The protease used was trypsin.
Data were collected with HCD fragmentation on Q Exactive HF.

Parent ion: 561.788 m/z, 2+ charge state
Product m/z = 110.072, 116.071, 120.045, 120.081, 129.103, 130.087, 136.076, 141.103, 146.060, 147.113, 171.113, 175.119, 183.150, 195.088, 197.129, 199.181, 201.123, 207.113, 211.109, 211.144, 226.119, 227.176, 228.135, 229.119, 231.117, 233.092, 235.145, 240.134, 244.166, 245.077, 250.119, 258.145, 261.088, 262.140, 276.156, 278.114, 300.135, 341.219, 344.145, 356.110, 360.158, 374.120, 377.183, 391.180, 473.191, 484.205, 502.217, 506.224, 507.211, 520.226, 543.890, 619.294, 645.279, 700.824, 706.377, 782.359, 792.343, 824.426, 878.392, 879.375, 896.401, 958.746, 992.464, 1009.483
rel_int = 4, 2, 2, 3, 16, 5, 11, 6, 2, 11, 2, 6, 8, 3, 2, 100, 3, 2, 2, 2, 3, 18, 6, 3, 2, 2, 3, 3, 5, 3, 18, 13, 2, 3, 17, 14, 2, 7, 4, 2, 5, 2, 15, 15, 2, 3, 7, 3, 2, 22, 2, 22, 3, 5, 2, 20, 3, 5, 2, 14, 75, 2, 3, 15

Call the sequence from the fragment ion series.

The 2+ precursor ion, m/z 561.788, has neutral mass 1121.561 Da.

Starting from water plus a proton (19.018), the y series reads from the C-terminus:
y1 147.113: +128.095 = K
y2 276.156: +129.043 = E
y3 391.180: +115.024 = D
y4 520.226: +129.046 = E
y5 619.294: +99.068 = V
y6 782.359: +163.065 = Y
y7 896.401: +114.042 = N
y8 1009.483: +113.082 = L/I
Mass difference, last y ion to MH+: 113.09 = L/I

In the b series, reading runs from the N-terminus and begins at a proton (1.007):
b2 227.176: +226.169 = tentatively L/I + L/I
b3 341.219: +114.043 = N

The matched peptide reads IINYVEDEK and has a calculated mass of 1121.560 Da. Telling L from I takes more than these masses.

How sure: very strong, 99%
Peak identities: 129.10: y1-H2O+ | 130.09: y1-NH3+ | 136.08: imm. Y | 147.11: y1+ | 199.18: a2+ | 201.12: internal-VE-CO | 211.11: internal-VE-H2O | 227.18: b2+ | 228.14: internal-IN | 229.12: internal-VE | 245.08: internal-ED | 250.12: internal-NY-CO | 258.15: y2-H2O+ | 276.16: y2+ | 278.11: internal-NY | 341.22: b3+ | 344.15: internal-VED | 356.11: internal-EDE-H2O | 374.12: internal-EDE | 377.18: internal-NYV | 391.18: y3+ | 473.19: internal-VEDE | 502.22: y4-H2O+ | 506.22: internal-NYVE | 507.21: internal-YVED | 520.23: y4+ | 619.29: y5+ | 782.36: y6+ | 878.39: y7-H2O+ | 879.38: y7-NH3+ | 896.40: y7+ | 992.46: y8-NH3+ | 1009.48: y8+